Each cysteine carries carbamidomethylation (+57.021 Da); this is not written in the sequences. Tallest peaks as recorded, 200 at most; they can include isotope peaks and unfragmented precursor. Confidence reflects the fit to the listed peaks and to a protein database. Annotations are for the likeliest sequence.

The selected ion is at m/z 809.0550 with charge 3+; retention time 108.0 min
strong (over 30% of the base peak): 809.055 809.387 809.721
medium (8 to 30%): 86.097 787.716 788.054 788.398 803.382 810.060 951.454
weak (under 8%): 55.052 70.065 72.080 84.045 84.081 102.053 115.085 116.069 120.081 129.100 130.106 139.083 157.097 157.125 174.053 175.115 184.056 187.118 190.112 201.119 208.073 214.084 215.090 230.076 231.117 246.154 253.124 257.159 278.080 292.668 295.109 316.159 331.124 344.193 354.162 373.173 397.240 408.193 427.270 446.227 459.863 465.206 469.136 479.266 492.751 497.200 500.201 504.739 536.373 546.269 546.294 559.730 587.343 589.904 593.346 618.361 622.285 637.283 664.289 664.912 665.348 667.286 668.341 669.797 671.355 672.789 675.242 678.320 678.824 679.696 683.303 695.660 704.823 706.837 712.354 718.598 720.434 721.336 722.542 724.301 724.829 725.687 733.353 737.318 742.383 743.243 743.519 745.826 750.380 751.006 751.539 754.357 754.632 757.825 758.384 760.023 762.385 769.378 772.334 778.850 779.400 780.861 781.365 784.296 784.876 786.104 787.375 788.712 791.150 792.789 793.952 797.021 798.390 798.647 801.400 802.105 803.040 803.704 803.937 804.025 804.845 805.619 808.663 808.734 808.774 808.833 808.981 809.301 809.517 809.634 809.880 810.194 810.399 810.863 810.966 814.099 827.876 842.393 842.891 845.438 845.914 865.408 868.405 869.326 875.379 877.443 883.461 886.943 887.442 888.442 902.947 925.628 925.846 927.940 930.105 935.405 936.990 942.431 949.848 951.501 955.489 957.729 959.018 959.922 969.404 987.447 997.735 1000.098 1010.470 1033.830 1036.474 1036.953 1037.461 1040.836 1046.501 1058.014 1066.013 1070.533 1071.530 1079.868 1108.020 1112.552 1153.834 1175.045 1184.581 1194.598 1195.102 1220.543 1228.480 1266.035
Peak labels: 803.382 (parent-NH3+++), 787.716 (parent-CH4SO+++), 788.054 (parent-CH4SO+++ M+1), 86.097 (Imm-L/I), 72.080 (Imm-V), 760.023 (y(19)+++), 742.383 (y(6)), 344.193 (b(3)-CH4SO), 865.408 (b(7)), 1066.013 (y(18)++), 803.040 (parent-H2O+++), 955.489 (y(8)), 175.115 (y(1)), 70.065 (Imm-P), 295.109 (b(2)), 1070.533 (y(9)), 408.193 (b(3)), 84.081 (Imm-K-NH3), 678.824 (b(11)++ M+1), 667.286 (y(11)-NH3++), 781.365 (y(13)++ M+1), 1071.530 (y(9) M+1), 671.355 (y(5)), 669.797 (b(11)-NH3++), 780.861 (y(13)++), 737.318 (b(6)), 622.285 (b(5)), 678.320 (b(11)++), 120.081 (Imm-F)
Assignment: FM[Oxidation]LVDDKLPELDNVASYVFR, carrying a calcium ion in place of two protons (+37.947 Da) at an undetermined site
Certainty: toss-up
Neutral mass: 2424.143 Da

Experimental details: Sample species: Haloferax mediterranei ATCC 33500. Experimental condition: strain: R-4 (ATCC 33500); material: membrane fraction (detergent micelles); genotype: wild type; treatment: anaerobic with 50 mM nitrate (denitrifying); time: 6 days anaerobic incubation; medium: 20% salt water with 0.5% yeast extract; extract: Triton X-100 solubilised membrane proteins; method: reversed-phase peptide LC, positive ESI QTOF, Auto MS/MS. Peptides were generated by digestion with trypsin. Precursor fragmentation: CID.